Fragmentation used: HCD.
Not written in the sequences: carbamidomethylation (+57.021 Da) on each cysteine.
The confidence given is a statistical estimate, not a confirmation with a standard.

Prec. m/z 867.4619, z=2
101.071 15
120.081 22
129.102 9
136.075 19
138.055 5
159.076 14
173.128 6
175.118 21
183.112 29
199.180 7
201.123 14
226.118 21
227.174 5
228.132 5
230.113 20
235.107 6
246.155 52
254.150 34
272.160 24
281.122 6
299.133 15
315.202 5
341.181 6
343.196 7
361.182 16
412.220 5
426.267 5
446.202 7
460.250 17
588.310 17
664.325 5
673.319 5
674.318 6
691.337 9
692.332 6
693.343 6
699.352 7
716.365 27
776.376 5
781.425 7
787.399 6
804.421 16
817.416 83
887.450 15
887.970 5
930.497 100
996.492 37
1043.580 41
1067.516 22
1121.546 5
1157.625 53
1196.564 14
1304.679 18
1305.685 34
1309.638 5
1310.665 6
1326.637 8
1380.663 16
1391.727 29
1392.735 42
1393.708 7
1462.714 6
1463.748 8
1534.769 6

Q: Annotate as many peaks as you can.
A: {"y(1)": 175.118, "y(2)": 246.155, "y(3)": 361.182, "y(4)": 460.250, "y(5)": 588.310, "y(6)": 716.365, "y(7)": 817.416, "y(8)": 930.497, "y(9)": 1043.580, "y(10)": 1157.625, "y(11)": 1304.679, "y(12)": 1391.727, "b(2)": 201.123, "b(3)": 272.160, "b(4)": 343.196, "b(7)": 691.337, "b(8)": 804.421, "b(2)-H2O": 183.112, "b(3)-H2O": 254.150, "b(5)-H2O": 412.220, "b(7)-NH3": 674.318, "b(8)-NH3": 787.399, "a(2)": 173.128, "a(4)": 315.202, "internal SA": 159.076, "internal II-CO": 199.180, "internal II": 227.174, "internal NI": 228.132, "internal TQ": 230.113, "internal SF": 235.107, "imm. Q": 101.071, "imm. F": 120.081, "y(12) M+1": 1392.735}

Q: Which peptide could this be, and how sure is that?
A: ISAASFNIITQQVDAR
How sure: confident, 99%

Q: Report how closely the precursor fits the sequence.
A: The theoretical m/z is 867.4627, which gives an error of -0.9 ppm.

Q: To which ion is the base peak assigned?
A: m/z 930.497 is y(8): the last 8 residues (ITQQVDAR), charge 1+.

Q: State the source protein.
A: Mucin-6 (MUC6, Q6W4X9), residues 2377 to 2392.